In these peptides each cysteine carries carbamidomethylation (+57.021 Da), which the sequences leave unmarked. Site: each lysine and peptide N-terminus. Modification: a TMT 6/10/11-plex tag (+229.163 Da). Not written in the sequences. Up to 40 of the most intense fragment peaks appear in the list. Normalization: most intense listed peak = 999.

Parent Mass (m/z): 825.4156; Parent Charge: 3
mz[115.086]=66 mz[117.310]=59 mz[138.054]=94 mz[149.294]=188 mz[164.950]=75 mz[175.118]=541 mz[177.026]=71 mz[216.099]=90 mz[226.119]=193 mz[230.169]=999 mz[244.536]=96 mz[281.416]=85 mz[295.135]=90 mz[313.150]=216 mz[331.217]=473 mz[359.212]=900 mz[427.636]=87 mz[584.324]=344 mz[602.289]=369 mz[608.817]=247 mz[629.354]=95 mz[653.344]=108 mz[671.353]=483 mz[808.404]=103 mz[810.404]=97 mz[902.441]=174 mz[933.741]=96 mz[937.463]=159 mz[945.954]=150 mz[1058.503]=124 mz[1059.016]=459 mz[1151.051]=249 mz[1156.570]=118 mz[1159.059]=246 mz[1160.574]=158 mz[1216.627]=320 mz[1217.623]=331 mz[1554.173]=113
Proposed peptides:
* EPQSPSSQSTPCKPTNDR (prob. 90%)
Formula: C96[13C]8H170N28[15N]2O37S | Theoretical neutral mass: 2473.2273 Da | Share of listed intensity explained: 69% | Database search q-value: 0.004 | From protein: ATPase family gene 2 protein homolog A (Afg2a, Q3UMC0) | Observed mass: 2473.225 Da
Peak identities: 175.12 = y1 | 216.10 = QS internal | 226.12 = PQ internal | 230.17 = cleaved tag | 313.15 = PQS internal | 331.22 = a1 | 359.21 = b1 | 584.32 = b3 | 602.29 = y5 | 608.82 = y8^2+ | 653.34 = b4-H2O | 671.35 = b4 | 810.40 = y12^2+ | 902.44 = y14^2+ | 945.95 = y15^2+ | 1058.50 = y17^2+ | 1216.63 = y8 | 1217.62 = y8 isotope

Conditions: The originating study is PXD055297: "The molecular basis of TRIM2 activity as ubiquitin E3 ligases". Organisms in this study: Homo sapiens and Mus musculus. Experimental condition: method: TMT isobaric labelling, high pH reversed-phase fractionation, nanoLC-MS/MS DDA; fraction: fraction 7. The protease here was trypsin. Fragmentation was done with HCD.